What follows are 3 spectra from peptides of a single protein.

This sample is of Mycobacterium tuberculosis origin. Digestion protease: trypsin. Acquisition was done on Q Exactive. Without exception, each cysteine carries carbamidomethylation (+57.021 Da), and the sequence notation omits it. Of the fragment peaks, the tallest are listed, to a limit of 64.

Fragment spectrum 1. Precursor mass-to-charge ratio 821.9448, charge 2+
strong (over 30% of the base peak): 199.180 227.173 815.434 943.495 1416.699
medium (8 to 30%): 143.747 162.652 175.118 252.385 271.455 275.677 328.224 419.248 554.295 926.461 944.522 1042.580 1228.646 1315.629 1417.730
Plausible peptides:
1. ILTSGEVQPAIDMLR - confident
Ions assigned:
- y1, 175.118
- a2, 199.180
- b2, 227.173
- b3, 328.224
- y3, 419.248
- y7, 815.434
- y8-NH3, 926.461
- y8, 943.495
- y9, 1042.580
- y11, 1228.646
- y13, 1416.699

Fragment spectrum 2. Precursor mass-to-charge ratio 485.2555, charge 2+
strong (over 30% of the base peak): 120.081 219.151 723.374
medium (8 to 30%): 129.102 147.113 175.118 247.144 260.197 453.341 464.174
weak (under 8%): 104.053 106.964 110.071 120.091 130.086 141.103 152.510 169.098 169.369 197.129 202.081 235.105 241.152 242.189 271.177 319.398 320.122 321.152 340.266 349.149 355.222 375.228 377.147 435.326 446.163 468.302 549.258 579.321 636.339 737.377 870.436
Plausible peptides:
1. VFSGGFDLK - confident
Ions assigned:
- F immonium, 120.081
- y1-H2O, 129.102
- y1-NH3, 130.086
- y1, 147.113
- internal SGG, 202.081
- a2, 219.151
- y2-H2O, 242.189
- b2, 247.144
- y2, 260.197
- y3, 375.228
- internal GGFD, 377.147
- y5, 579.321
- y6, 636.339
- y7, 723.374
- y8, 870.436

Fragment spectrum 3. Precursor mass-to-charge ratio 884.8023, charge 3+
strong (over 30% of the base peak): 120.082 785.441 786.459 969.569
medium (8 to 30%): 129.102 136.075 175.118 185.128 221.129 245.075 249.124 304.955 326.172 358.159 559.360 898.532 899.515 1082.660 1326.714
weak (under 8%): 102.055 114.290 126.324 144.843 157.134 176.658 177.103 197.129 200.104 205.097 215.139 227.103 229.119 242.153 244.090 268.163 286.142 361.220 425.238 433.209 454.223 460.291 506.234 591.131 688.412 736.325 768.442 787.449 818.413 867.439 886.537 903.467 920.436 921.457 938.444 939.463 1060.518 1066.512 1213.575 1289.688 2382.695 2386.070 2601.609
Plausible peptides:
1. TFFGETALAAGFIDEIALPEVVVSR - confident
Ions assigned:
- E immonium, 102.055
- F immonium, 120.082
- internal AL-CO, 157.134
- y1, 175.118
- internal FG-CO, 177.103
- internal AL, 185.128
- internal AAG, 200.104
- internal FG, 205.097
- a2, 221.129
- internal PE, 227.103
- internal ID, 229.119
- internal DE, 245.075
- b2, 249.124
- internal PEV, 326.172
- internal IDE, 358.159
- y3, 361.220
- internal PEVV, 425.238
- internal GFID, 433.209
- y4, 460.291
- y5, 559.360
- y6, 688.412
- b7-H2O, 736.325
- y7, 785.441
- b8, 867.439
- y8, 898.532
- b9-H2O, 920.436
- b9, 938.444
- y9, 969.569
- b11, 1066.512
- y10, 1082.660
- b12, 1213.575
- y12, 1326.714

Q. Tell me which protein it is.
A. Enoyl-CoA hydratase EchA3 (echA3, A0A2I7W4I2).

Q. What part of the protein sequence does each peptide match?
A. VFSGGFDLK (57-65), ILTSGEVQPAIDMLR (66-80), TFFGETALAAGFIDEIALPEVVVSR (163-187).

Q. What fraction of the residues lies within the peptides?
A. 49 of 231 residues (21%).